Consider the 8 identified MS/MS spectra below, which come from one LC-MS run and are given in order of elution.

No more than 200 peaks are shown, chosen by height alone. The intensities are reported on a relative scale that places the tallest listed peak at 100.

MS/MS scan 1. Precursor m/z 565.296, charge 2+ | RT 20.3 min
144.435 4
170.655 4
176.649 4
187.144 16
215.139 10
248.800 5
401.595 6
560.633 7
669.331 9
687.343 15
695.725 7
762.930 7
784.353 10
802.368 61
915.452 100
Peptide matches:
1. TLLDQSTSHK (90%)
Cleavages seen: 3 of 9 | Precursor neutral mass: 1128.577 Da
Peak assignments: 687.343 [y6+] | 802.368 [y7+] | 915.452 [y8+] | 215.139 [b2+] | 669.331 [y6-H2O+] | 784.353 [y7-H2O+] | 187.144 [a2+]

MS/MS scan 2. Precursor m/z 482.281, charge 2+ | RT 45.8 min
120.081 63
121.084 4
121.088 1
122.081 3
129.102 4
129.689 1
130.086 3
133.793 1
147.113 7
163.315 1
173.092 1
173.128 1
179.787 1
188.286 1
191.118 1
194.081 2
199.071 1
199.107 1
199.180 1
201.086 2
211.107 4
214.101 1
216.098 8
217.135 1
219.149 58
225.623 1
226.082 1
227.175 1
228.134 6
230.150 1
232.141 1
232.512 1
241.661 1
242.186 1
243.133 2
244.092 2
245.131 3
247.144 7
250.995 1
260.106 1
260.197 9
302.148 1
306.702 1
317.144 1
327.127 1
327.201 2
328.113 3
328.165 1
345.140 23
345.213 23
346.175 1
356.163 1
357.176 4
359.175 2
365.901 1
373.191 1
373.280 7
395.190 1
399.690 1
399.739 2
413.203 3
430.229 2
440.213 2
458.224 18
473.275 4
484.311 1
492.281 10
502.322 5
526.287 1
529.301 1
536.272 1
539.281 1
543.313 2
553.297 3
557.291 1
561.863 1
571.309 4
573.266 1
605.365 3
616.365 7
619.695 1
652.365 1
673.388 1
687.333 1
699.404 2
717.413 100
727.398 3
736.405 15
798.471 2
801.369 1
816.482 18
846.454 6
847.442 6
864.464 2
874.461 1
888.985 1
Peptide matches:
1. FVTNELLK (99%)
Cleavages seen: 7 of 7 | Precursor neutral mass: 962.547 Da
Peak assignments: 147.113 [y1+] | 260.197 [y2+] | 373.280 [y3+] | 502.322 [y4+] | 616.365 [y5+] | 717.413 [y6+] | 816.482 [y7+] | 247.144 [b2+] | 129.102 [y1-H2O+] | 130.086 [y1-NH3+] | 242.186 [y2-H2O+] | 484.311 [y4-H2O+] | 699.404 [y6-H2O+] | 798.471 [y7-H2O+] | 399.739 [y7-H2O++] | 573.266 [b5-H2O+] | 687.333 [b6-NH3+] | 219.149 [a2+] | 473.275 [p-H2O++] | 199.180 [int. LL-CO] | 216.098 [int. TN] | 226.082 [int. NE-H2O] | 227.175 [int. LL] | 243.133 [int. EL] | 244.092 [int. NE] | 327.127 [int. TNE-H2O] | 345.140 [int. TNE] | 357.176 [int. NEL] | 458.224 [int. TNEL] | 120.081 [F immonium] | 121.084 [F immonium isotope]

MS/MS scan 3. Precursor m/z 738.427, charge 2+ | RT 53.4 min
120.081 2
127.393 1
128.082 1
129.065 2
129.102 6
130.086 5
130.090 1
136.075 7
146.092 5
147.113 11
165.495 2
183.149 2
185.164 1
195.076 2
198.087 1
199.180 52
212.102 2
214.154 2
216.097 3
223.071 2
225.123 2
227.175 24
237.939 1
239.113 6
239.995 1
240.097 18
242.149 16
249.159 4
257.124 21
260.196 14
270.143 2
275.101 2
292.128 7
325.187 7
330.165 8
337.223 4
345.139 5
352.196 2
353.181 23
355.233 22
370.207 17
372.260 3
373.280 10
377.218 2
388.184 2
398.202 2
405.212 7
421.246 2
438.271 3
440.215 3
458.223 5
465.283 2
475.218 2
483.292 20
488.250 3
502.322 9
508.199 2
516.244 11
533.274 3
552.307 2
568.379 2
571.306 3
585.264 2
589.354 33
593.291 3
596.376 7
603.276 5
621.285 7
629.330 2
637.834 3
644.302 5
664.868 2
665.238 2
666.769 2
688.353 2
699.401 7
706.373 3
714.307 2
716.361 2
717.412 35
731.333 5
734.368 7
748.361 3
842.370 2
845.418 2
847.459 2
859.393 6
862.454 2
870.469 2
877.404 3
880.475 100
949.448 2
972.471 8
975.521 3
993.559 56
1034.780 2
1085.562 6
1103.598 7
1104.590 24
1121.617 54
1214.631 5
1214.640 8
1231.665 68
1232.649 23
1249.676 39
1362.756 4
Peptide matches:
1. IIQQLYQSELIK (99%)
Cleavages seen: 11 of 11 | Precursor neutral mass: 1474.839 Da
Peak assignments: 147.113 [y1+] | 260.196 [y2+] | 373.280 [y3+] | 502.322 [y4+] | 589.354 [y5+] | 717.412 [y6+] | 880.475 [y7+] | 993.559 [y8+] | 1121.617 [y9+] | 1249.676 [y10+] | 1362.756 [y11+] | 227.175 [b2+] | 355.233 [b3+] | 483.292 [b4+] | 596.376 [b5+] | 129.102 [y1-H2O+] | 130.086 [y1-NH3+] | 699.401 [y6-H2O+] | 1103.598 [y9-H2O+] | 1104.590 [y9-NH3+] | 552.307 [y9-H2O++] | 1231.665 [y10-H2O+] | 1232.649 [y10-NH3+] | 337.223 [b3-H2O+] | 465.283 [b4-H2O+] | 870.469 [b7-NH3+] | 1085.562 [b9-H2O+] | 199.180 [a2+] | 568.379 [a5+] | 198.087 [int. QS-H2O] | 214.154 [int. IQ-CO] | 216.097 [int. QS] | 242.149 [int. IQ] | 257.124 [int. QQ] | 292.128 [int. YQ] | 330.165 [int. SEL] | 345.139 [int. QSE] | 370.207 [int. IQQ] | 405.212 [int. QLY] | 458.223 [int. QSEL] | 508.199 [int. YQSE] | 533.274 [int. QQLY] | 136.075 [Y immonium]

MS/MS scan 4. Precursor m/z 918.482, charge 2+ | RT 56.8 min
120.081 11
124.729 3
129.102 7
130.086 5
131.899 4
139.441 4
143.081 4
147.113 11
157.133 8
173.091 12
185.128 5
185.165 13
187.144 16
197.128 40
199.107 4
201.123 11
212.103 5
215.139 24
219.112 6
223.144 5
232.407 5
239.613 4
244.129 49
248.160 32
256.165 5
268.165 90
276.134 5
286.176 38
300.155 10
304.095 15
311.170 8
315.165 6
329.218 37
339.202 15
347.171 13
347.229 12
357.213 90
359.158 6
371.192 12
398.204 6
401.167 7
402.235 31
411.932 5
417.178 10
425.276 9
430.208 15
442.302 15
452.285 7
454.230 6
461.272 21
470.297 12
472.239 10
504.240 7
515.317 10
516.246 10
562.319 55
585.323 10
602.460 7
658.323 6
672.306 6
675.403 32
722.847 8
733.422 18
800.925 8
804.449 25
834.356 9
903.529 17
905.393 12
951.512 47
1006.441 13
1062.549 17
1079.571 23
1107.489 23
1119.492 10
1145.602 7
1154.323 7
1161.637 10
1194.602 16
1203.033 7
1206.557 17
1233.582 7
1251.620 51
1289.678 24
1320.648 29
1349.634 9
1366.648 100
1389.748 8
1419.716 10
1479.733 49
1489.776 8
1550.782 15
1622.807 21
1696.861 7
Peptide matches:
1. FAQTVEEQGIAFIGPTK (90%)
Cleavages seen: 9 of 16 | Precursor neutral mass: 1834.949 Da
Peak assignments: 147.113 [y1+] | 248.160 [y2+] | 402.235 [y4+] | 515.317 [y5+] | 733.422 [y7+] | 903.529 [y9+] | 1289.678 [y12+] | 1489.776 [y14+] | 219.112 [b2+] | 347.171 [b3+] | 129.102 [y1-H2O+] | 130.086 [y1-NH3+] | 430.208 [b4-H2O+] | 658.323 [b6-H2O+] | 120.081 [F immonium]
Likely co-fragmented peptide: GMDIVIVTTANTDEEAR/2 at m/z 917.95, with 304.095 [b3+] | 417.178 [b4+] | 504.240 [y4+] | 516.246 [b5+] | 834.356 [y7+] | 905.393 [y8+] | 1006.441 [y9+] | 1107.489 [y10+] | 1206.557 [y11+]

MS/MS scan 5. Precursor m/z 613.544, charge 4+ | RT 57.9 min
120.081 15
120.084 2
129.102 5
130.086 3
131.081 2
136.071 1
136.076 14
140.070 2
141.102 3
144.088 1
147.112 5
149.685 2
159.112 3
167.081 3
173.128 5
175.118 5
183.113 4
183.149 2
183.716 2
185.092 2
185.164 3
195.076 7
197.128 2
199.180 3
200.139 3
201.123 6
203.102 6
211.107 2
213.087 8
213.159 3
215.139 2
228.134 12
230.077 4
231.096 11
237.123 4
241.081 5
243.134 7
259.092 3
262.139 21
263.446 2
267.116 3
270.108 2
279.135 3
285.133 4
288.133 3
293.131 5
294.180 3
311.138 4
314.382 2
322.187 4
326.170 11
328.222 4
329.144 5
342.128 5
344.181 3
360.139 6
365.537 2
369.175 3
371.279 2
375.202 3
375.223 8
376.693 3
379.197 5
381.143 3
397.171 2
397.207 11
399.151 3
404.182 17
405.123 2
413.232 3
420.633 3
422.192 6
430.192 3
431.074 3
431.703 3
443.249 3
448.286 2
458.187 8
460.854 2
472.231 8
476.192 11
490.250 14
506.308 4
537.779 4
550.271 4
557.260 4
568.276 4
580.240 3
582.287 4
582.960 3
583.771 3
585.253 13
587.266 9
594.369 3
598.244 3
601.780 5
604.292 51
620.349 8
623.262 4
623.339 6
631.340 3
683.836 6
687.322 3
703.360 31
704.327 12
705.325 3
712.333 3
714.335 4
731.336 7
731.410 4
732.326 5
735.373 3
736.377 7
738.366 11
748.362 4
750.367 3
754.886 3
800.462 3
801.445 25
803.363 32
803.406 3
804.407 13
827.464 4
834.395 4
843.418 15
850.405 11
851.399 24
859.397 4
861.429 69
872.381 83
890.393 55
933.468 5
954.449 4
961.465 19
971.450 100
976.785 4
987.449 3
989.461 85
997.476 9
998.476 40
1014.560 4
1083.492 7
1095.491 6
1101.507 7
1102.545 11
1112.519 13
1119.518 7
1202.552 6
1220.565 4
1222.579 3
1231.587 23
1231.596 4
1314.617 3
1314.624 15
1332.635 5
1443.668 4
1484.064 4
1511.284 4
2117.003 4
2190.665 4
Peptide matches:
1. HFHYFASVIETEEGTVNDIDK (99%)
Cleavages seen: 19 of 20 | Precursor neutral mass: 2450.147 Da
Peak assignments: 147.112 [y1+] | 262.139 [y2+] | 375.223 [y3+] | 490.250 [y4+] | 604.292 [y5+] | 703.360 [y6+] | 804.407 [y7+] | 861.429 [y8+] | 1119.518 [y10+] | 1220.565 [y11+] | 285.133 [b2+] | 422.192 [b3+] | 585.253 [b4+] | 293.131 [b4++] | 732.326 [b5+] | 803.363 [b6+] | 890.393 [b7+] | 989.461 [b8+] | 1102.545 [b9+] | 1231.587 [b10+] | 1332.635 [b11+] | 731.336 [b12++] | 129.102 [y1-H2O+] | 130.086 [y1-NH3+] | 587.266 [y5-NH3+] | 843.418 [y8-H2O+] | 1101.507 [y10-H2O+] | 1202.552 [y11-H2O+] | 601.780 [y11-H2O++] | 404.182 [b3-H2O+] | 872.381 [b7-H2O+] | 971.450 [b8-H2O+] | 1314.624 [b11-H2O+] | 1443.668 [b12-H2O+] | 557.260 [a4+] | 704.327 [a5+] | 961.465 [a8+] | 173.128 [int. TV-CO] | 183.113 [int. TV-H2O] | 185.164 [int. VI-CO] | 201.123 [int. TV] | 203.102 [int. ET-CO] | 213.087 [int. ET-H2O] | 213.159 [int. VI] | 215.139 [int. IE-CO] | 230.077 [int. ND] | 231.096 [int. ET] | 241.081 [int. EE-H2O] | 243.134 [int. IE] | 259.092 [int. EE] | 311.138 [int. YF] | 326.170 [int. IET-H2O] | 329.144 [int. VND] | 342.128 [int. ETE-H2O] | 344.181 [int. IET] | 360.139 [int. ETE] | 430.192 [int. TVND] | 443.249 [int. VIET] | 458.187 [int. NDID] | 120.081 [F immonium] | 136.076 [Y immonium] | 705.325 [a5+ isotope]
Likely co-fragmented peptide: INFDDNALFR/2 at m/z 612.80, with 175.118 [y1+] | 228.134 [b2+] | 322.187 [y2+] | 375.202 [b3+] | 506.308 [y4+] | 620.349 [y5+] | 735.373 [y6+] | 850.405 [y7+] | 997.476 [y8+]

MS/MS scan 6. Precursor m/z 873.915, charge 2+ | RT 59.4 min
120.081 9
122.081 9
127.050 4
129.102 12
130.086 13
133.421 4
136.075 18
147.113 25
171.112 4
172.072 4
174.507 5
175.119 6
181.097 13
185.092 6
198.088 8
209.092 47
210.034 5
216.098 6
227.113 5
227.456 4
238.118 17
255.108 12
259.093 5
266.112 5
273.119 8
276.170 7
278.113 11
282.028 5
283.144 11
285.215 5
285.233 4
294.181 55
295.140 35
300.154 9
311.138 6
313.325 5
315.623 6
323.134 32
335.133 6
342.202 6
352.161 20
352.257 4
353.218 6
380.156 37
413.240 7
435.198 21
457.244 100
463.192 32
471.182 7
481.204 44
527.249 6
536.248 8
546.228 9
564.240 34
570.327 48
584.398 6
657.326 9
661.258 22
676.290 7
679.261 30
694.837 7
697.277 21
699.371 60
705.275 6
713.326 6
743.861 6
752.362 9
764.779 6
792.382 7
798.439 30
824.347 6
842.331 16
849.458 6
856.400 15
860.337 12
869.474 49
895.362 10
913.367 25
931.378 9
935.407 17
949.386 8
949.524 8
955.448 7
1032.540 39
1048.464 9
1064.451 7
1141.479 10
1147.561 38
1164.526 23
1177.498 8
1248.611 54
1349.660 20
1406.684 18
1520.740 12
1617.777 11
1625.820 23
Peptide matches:
1. EPGGGTTDYAVEIYFK (99%)
Cleavages seen: 13 of 15 | Precursor neutral mass: 1745.815 Da
Peak assignments: 147.113 [y1+] | 294.181 [y2+] | 457.244 [y3+] | 570.327 [y4+] | 699.371 [y5+] | 798.439 [y6+] | 869.474 [y7+] | 1032.540 [y8+] | 1147.561 [y9+] | 1248.611 [y10+] | 1349.660 [y11+] | 1406.684 [y12+] | 1617.777 [y15+] | 949.386 [b10+] | 1048.464 [b11+] | 1177.498 [b12+] | 129.102 [y1-H2O+] | 130.086 [y1-NH3+] | 276.170 [y2-H2O+] | 694.837 [y12-H2O++] | 209.092 [b2-H2O+] | 266.112 [b3-H2O+] | 323.134 [b4-H2O+] | 380.156 [b5-H2O+] | 481.204 [b6-H2O+] | 697.277 [b8-H2O+] | 860.337 [b9-H2O+] | 931.378 [b10-H2O+] | 171.112 [int. AV] | 172.072 [int. GGG] | 198.088 [int. GGT-H2O] | 216.098 [int. GGT] | 273.119 [int. GGGT] | 283.144 [int. YF-CO] | 300.154 [int. AVE] | 311.138 [int. YF] | 342.202 [int. VEI] | 413.240 [int. AVEI] | 120.081 [F immonium] | 136.075 [Y immonium]

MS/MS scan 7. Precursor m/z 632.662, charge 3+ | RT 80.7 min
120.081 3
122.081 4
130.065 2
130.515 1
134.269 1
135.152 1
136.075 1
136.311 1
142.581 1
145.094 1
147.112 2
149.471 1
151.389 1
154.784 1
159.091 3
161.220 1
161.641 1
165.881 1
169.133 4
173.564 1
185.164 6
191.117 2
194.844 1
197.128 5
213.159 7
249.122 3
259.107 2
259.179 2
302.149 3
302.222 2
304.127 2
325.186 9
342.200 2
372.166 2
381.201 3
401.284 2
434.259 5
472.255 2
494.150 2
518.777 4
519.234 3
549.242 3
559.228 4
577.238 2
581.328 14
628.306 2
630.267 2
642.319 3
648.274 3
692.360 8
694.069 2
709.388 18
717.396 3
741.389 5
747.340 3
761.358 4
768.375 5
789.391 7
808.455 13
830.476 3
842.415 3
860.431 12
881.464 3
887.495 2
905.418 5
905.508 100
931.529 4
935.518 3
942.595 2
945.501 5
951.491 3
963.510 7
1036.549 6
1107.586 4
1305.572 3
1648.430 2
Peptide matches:
1. IVEFGGWAMPVQFSSIK (99%)
Cleavages seen: 10 of 16 | Precursor neutral mass: 1894.964 Da
Peak assignments: 147.112 [y1+] | 434.259 [y4+] | 581.328 [y5+] | 709.388 [y6+] | 808.455 [y7+] | 905.508 [y8+] | 1036.549 [y9+] | 518.777 [y9++] | 1107.586 [y10+] | 842.415 [y15++] | 213.159 [b2+] | 342.200 [b3+] | 789.391 [b7+] | 860.431 [b8+] | 692.360 [y6-NH3+] | 887.495 [y8-H2O+] | 185.164 [a2+] | 169.133 [int. PV-CO] | 197.128 [int. PV] | 325.186 [int. PVQ] | 372.166 [int. GGWA] | 472.255 [int. PVQF] | 120.081 [F immonium] | 159.091 [W immonium]

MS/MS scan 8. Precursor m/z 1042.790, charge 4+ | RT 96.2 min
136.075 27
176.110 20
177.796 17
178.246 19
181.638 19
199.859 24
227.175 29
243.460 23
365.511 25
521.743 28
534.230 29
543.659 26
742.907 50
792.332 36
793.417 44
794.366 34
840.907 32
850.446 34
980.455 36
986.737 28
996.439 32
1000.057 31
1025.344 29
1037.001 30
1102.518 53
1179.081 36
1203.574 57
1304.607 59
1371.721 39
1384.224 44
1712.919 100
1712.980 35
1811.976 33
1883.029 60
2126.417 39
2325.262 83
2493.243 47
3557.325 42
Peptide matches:
1. ILIIEDDHAITHLLDVALTLDYYNVTTADNATQAHFK (90%)
Cleavages seen: 11 of 36 | Precursor neutral mass: 4167.131 Da
Peak assignments: 1102.518 [y10+] | 1203.574 [y11+] | 1304.607 [y12+] | 840.907 [y15++] | 1179.081 [y21++] | 227.175 [b2+] | 1371.721 [b12+] | 742.907 [b13++] | 1712.919 [b15+] | 1811.976 [b16+] | 1883.029 [b17+] | 2325.262 [b21+] | 136.075 [Y immonium]

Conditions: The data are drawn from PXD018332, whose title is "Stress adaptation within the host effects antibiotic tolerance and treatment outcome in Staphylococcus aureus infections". Sampled organism(s): Staphylococcus aureus. The study asks how host-mediated stress (acidic pH, neutrophils, murine abscesses) and antibiotic treatment promote antibiotic-tolerant persisters in Staphylococcus aureus. Proteomics of insoluble protein fractions was used to link protein aggregation with dormancy and regrowth. Experimental condition: extract: insoluble protein fraction, trypsin digest. The protease here was trypsin. Note that the instrument was Q Exactive.